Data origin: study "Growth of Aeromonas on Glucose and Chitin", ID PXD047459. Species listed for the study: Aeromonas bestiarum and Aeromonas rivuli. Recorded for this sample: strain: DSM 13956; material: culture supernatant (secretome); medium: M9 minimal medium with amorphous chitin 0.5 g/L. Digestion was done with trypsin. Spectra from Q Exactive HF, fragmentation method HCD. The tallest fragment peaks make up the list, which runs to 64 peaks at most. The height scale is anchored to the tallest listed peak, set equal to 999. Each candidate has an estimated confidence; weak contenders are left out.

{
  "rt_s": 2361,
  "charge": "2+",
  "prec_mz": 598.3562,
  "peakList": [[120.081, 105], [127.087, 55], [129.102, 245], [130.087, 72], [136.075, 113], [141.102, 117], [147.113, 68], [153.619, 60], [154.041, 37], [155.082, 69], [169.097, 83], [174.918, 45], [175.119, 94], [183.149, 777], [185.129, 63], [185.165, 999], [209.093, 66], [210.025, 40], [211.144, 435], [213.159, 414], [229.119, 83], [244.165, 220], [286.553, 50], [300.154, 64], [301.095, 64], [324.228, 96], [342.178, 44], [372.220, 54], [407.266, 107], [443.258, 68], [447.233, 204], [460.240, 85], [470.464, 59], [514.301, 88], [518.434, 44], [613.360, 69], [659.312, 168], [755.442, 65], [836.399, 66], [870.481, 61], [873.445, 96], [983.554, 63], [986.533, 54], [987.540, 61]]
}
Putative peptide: LVLDAAVAAGAPK - 0.99
Mods: none | Formula: C54H94N14O16 | Theoretical neutral mass: 1194.6972 Da | Matched intensity: 43% | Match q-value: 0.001 | Neutral mass: 1194.698 Da
Ions assigned:
mz,ion
147.11,y(1)
244.17,y(2)
372.22,y(4)
443.26,y(5)
514.30,y(6)
613.36,y(7)
755.44,y(9)
870.48,y(10)
983.55,y(11)
213.16,b(2)
129.10,y(1)-H2O
130.09,y(1)-NH3
185.17,a(2)
300.15,internal LDA